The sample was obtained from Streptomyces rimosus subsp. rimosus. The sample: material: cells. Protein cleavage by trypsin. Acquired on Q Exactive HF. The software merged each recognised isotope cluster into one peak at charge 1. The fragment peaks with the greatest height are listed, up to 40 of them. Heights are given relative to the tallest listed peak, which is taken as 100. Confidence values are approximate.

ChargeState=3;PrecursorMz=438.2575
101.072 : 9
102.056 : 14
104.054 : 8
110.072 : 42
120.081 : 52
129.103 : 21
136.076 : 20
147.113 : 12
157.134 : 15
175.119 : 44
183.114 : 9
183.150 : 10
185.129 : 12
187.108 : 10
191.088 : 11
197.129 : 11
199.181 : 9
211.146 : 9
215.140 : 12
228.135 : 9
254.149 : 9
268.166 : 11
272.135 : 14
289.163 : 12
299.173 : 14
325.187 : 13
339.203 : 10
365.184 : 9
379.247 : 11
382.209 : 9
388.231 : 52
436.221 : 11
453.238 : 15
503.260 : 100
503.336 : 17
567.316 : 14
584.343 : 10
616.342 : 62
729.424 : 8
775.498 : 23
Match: LANLTAIIDVNR
Probability: 99%
PTMs: none
Monoisotopic mass: 1311.7510 Da
Precursor error: -0.3 ppm
Intensity explained: 51%
Bond coverage: 8 of 11
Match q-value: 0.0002
Protein: Transketolase 2 (tktB, A0ABY3YVY9)
Taxon: Streptomyces rimosus
Precursor neutral mass: 1311.751 Da
Explained peaks: y1 at 175.119 | y2 at 289.163 | y3 at 388.231 | y4 at 503.260 | y5 at 616.342 | y6 at 729.424 | b2 at 185.129 | b3 at 299.173 | b6 at 584.343 | y2-NH3 at 272.135 | b6-NH3 at 567.316 | a2 at 157.134 | internal-LT-H2O at 197.129 | internal-LT at 215.140 | internal-NL at 228.135